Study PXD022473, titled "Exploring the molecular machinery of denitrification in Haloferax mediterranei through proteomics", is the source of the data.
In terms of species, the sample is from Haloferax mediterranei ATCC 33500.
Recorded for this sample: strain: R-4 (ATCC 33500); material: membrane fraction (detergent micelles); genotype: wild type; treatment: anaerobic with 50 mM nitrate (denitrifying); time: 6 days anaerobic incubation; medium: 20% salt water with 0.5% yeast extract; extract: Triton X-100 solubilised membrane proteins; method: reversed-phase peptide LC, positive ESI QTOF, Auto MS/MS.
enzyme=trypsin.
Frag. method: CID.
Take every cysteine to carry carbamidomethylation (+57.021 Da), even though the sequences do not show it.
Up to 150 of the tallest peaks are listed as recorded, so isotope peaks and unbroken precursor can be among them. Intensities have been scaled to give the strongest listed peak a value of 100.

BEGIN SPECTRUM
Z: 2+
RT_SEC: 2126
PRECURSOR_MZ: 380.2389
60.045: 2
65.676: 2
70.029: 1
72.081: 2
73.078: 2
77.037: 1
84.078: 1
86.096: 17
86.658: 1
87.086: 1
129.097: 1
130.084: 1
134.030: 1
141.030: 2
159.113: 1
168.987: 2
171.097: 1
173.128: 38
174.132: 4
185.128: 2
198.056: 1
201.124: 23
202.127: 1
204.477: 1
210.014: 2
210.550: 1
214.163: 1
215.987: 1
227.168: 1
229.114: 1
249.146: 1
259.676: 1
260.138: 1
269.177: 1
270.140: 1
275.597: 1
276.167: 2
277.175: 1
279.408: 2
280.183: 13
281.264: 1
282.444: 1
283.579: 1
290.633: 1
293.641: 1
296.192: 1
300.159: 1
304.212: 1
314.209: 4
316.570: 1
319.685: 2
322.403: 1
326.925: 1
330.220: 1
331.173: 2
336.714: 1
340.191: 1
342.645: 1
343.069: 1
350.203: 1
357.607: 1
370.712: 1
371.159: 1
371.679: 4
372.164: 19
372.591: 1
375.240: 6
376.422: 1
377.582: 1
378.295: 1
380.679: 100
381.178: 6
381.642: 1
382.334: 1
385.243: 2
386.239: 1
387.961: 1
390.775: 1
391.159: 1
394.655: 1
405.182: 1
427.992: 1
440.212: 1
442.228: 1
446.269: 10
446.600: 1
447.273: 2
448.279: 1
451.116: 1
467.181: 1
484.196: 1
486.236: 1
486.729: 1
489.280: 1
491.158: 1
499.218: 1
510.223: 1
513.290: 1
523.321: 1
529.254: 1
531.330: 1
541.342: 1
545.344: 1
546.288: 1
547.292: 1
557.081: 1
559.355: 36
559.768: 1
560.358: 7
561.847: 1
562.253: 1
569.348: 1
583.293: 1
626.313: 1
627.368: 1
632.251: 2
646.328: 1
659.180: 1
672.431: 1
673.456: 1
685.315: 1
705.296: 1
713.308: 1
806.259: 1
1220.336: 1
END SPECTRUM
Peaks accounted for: a1 (60.045), immonium V (72.081), immonium L/I (86.096), a2 (173.128), a2 13C (174.132), internal-IA (185.128), b2 (201.124), b2 13C (202.127), y2 (276.167), y5(2+) (280.183), b3-18 (296.192), b3 (314.209), y3 (375.240), b4 (385.243), y4 (446.269), y4 13C (447.273), y4 13C2 (448.279), y5-18 (541.342), y5 (559.355), y5 13C (560.358), y6 (672.431)
Proposed peptides:
- SIIAVTR - 75%
Precursor neutral mass: 758.463 Da